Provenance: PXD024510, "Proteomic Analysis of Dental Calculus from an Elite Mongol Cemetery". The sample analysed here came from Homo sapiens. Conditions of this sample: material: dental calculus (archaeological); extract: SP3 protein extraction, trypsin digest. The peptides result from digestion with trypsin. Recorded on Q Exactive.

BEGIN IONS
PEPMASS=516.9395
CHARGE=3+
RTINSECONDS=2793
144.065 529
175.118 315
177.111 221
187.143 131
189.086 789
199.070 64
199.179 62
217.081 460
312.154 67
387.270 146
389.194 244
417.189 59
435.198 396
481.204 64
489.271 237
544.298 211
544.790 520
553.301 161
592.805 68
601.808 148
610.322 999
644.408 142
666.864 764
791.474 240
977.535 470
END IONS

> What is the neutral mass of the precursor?
1547.797 Da, obtained as 3 × (m/z − 1.00728).

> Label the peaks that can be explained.
y1	175.12
a2	189.09
b2-H2O	199.07
b2	217.08
b3-H2O	312.15
y3	387.27
y8 2+	489.27
y9-H2O 2+	544.30
y9-NH3 2+	544.79
y9 2+	553.30
y10-NH3 2+	601.81
y10 2+	610.32
y5	644.41
y11 2+	666.86
y6	791.47
y8	977.54

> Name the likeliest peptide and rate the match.
DTLNQGEFKELVR - 99%

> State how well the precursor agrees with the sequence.
With a calculated m/z of 516.9387, the error comes to +1.5 ppm.

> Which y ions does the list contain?
y1, y3, y5, y6, y8, y9, y10 and y11.